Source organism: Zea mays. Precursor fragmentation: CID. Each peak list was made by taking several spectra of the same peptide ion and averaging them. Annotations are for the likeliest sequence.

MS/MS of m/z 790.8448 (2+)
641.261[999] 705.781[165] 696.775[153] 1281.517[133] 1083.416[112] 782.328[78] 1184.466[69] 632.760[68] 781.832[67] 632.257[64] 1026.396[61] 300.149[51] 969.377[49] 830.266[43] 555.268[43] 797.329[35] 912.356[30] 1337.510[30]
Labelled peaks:
797.329	y7
912.356	y8
969.377	y9
1026.396	y10
1083.416	y11
1184.466	y12
1281.517	y13
641.261	y13 2+
705.781	y14 2+
300.149	b3
555.268	b6
1337.510	b14
632.257	y13-H2O 2+
696.775	y14-H2O 2+
781.832	p-H2O 2+
632.760	y13-H2O 2+ M+1
782.328	p-H2O 2+ M+1
Top candidate: GLEPTGGGDDDDHAPK (99%)
Modifications: none; Chemical formula: C64H97N19O28; Calculated monoisotopic mass: 1579.6750 Da; Matched intensity: 98%; Bonds covered: 9 of 15